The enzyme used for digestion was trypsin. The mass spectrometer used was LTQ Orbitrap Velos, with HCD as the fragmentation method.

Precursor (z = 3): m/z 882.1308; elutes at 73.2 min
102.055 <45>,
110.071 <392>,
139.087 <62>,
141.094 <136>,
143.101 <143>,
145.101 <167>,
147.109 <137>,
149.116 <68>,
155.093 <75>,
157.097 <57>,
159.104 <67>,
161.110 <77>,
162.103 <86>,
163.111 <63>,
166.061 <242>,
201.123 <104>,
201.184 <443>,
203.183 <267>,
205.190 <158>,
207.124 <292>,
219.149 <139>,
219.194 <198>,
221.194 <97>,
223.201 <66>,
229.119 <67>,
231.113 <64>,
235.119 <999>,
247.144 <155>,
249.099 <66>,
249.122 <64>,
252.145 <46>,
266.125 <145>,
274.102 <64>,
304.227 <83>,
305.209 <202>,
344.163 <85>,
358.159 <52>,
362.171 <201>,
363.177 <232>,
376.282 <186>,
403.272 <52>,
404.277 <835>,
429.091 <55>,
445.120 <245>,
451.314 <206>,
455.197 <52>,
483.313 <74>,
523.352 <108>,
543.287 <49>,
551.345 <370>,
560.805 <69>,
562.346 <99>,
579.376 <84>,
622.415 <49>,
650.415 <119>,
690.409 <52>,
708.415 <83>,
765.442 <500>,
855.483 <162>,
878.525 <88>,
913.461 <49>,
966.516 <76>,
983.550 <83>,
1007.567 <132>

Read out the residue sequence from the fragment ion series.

The precursor sits at m/z 882.1308 with charge 3+, so the neutral mass is 2643.371 Da.

Reading the y ions from the C-terminus, with water plus a proton (19.018) as the start:
y1 451.314: +432.296 = K(+304.21)
y2 579.376: +128.062 = Q
y3 708.415: +129.039 = E
y4 855.483: +147.068 = F
y5 983.550: +128.067 = Q
Interval from the last y ion to the full peptide (MH+): 1660.83 = a gap, left open

The b ions, taken from the N-terminus, build up from a proton (1.007):
b1 404.277: +403.270 = V with the terminal +304.21
b2 551.345: +147.068 = F
b3 650.415: +99.070 = V
b4 765.442: +115.027 = D
b5 878.525: +113.083 = L/I
b6 1007.567: +129.042 = E

Between the cleavages of b 1007.567 and y 983.550, by the precursor mass: 654.27 = a gap, left open

Combined: [iTRAQ8plex]-VFVDLE{654.27}QFEQK[iTRAQ8plex]. These steps give only the mass of each gap. L is written for L/I.

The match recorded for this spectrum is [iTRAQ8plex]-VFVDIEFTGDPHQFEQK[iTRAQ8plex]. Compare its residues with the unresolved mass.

654.27 = FTGDPH (calculated 654.276)
Whole peptide: calculated 2643.379 Da, measured 2643.371.

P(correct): 99%
Ions assigned: 102.06 imm. E, 110.07 imm. H, 274.10 TGD internal, 305.21 whole tag, 358.16 DIE internal, 362.17 FVD internal, 363.18 PHQ internal, 376.28 a1, 404.28 b1, 451.31 y1, 523.35 a2, 551.35 b2, 560.81 y6^2+, 562.35 y2-NH3, 579.38 y2, 622.42 a3, 650.42 b3, 690.41 y3-H2O, 708.42 y3, 765.44 b4, 855.48 y4, 878.53 b5, 966.52 y5-NH3, 983.55 y5, 1007.57 b6